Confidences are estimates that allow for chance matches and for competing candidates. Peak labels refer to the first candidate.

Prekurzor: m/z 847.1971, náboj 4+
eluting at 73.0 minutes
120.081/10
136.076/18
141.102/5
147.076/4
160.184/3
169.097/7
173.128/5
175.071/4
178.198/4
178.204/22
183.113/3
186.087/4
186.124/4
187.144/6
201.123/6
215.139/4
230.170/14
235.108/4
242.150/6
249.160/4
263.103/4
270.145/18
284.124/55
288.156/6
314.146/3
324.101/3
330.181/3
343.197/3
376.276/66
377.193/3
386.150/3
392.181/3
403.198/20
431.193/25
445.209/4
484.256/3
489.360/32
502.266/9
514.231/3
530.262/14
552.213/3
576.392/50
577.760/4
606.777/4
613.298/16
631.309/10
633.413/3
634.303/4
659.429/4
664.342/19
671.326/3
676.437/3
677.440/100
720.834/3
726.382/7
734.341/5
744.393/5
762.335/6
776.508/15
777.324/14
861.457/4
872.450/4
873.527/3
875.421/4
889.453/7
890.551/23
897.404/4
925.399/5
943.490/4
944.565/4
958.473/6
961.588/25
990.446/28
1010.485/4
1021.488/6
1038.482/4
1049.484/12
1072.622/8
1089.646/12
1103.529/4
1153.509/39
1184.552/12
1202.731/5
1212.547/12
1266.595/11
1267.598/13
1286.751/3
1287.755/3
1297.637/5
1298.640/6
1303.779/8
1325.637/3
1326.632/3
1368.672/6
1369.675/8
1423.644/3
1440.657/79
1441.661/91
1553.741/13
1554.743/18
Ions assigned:
376.276 → y1 +K[TMT6plex]
489.360 → y2 +I
576.392 → y3 +S
677.440 → y4 +T
776.508 → y5 +V
890.551 → y6 +N
961.588 → y7 +A
1089.646 → y8 +Q
1202.731 → y9 +L
1303.779 → y10 +T
175.071 → b2 +SS
288.156 → b3 +I
664.342 → b6 +YGR
889.453 → b9 +PGA
1049.484 → b10 +C[Carbamidomethyl]
1212.547 → b11 +Y
606.777 → b11++
1325.637 → b12 +I
1440.657 → b13 +D
720.834 → b13++
1553.741 → b14 +I
659.429 → y4-H2O
873.527 → y6-NH3
944.565 → y7-NH3
1072.622 → y8-NH3
1286.751 → y10-NH3
270.145 → b3-H2O
1423.644 → b13-NH3
147.076 → a2
861.457 → a9
1021.488 → a10
1184.552 → a11
1297.637 → a12
141.102 → internal PA-CO
169.097 → internal PA
173.128 → internal SI-CO
183.113 → internal SI-H2O
186.087 → internal AN
187.144 → internal TL-CO
201.123 → internal SI
215.139 → internal TL
235.108 → internal DF-CO
242.150 → internal LQ
263.103 → internal DF
284.124 → internal PAD
314.146 → internal QAN
324.101 → internal C[Carbamidomethyl]Y
343.197 → internal TLQ
377.193 → internal YGR
386.150 → internal PGAC[Carbamidomethyl]
392.181 → internal YID
431.193 → internal PADF
530.262 → internal PADFV
552.213 → internal C[Carbamidomethyl]YID
631.309 → internal PADFVT
120.081 → imm F
136.076 → imm Y
230.170 → tag ion
1287.755 → y10-NH3 iso1
1298.640 → a12 iso1
1326.632 → b12 iso1
1441.661 → b13 iso1
1554.743 → b14 iso1
Peptide: SSIYGRPGAC[Carbamidomethyl]YIDIPADFVTLQANVTSIK[TMT6plex]
How sure: firm
Alternatives: none
Formula: C149[13C]4H242N37[15N]O46S
Error: +0.1 ppm
Bond coverage: 19 of 28
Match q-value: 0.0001
Measured neutral mass: 3384.759 Da
Order taken from the database: Y4-R6, P7-A9, P15-V19

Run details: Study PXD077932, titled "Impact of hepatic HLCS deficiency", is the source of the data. Taxonomy: Mus musculus. The sample: run type: fraction series; material: liver; genotype: Hlcs floxed; time: 24 h fasted; tmt mix: eGFP-injected control and iCre-injected Hlcs liver knockout; fraction: 7. The enzyme used for digestion was trypsin. Fragmentation: HCD; instrument: Orbitrap Fusion Lumos.